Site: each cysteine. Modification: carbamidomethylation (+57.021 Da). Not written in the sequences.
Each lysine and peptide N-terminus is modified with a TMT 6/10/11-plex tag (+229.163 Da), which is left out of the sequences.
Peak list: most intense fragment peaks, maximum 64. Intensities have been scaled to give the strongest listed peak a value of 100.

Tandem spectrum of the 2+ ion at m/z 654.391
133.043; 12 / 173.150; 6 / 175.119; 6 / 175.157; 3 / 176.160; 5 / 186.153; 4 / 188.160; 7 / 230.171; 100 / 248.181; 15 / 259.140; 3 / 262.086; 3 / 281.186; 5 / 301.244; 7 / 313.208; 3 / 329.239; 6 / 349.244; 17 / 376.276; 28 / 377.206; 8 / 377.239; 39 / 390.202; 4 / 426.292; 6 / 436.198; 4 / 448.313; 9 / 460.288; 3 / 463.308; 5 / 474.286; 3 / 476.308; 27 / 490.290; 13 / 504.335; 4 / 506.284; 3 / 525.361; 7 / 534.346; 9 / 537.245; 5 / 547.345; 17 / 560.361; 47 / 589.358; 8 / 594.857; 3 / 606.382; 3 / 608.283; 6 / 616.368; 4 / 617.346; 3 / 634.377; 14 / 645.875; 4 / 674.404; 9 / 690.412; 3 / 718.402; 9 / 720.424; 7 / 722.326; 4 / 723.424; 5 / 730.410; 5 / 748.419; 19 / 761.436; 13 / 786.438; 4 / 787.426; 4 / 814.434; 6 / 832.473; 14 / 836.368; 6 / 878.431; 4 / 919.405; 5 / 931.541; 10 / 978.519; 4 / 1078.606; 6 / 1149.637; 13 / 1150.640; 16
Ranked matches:
#1 FVASNPSK, high, 99%
Theoretical neutral mass: 1306.7651 Da; Backbone bonds with an ion: 7 of 7; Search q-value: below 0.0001; Observed mass: 1306.767 Da
Marked peaks:
230.17 → cleaved tag
349.24 → a1+
376.28 → y1+
377.24 → b1+
448.31 → a2+
463.31 → y2+
476.31 → b2+
547.35 → b3+
560.36 → y3+
606.38 → a4+
616.37 → b4-H2O+
634.38 → b4+
645.88 → prec-NH3++
674.40 → y4+
720.42 → a5+
730.41 → b5-H2O+
748.42 → b5+
761.44 → y5+
832.47 → y6+
931.54 → y7+
Probably mixed in: M[Oxidation]IVECVM[Oxidation]NNATCTR (3+, m/z 653.97): y1+ 175.12, y3+ 436.20, b2+ 490.29, y4+ 537.25, b3+ 589.36, y5+ 608.28, b4+ 718.40, y6+ 722.33, y7+ 836.37, b5+ 878.43

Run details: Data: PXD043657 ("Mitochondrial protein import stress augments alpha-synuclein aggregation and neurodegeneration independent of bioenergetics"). Sample from Mus musculus. The sample: material: spinal cord, Triton X-100 insoluble fraction; extract: 0.5% Triton X-100 insoluble fraction. Peptides were generated by digestion with trypsin. Acquisition instrument: Orbitrap Fusion Lumos.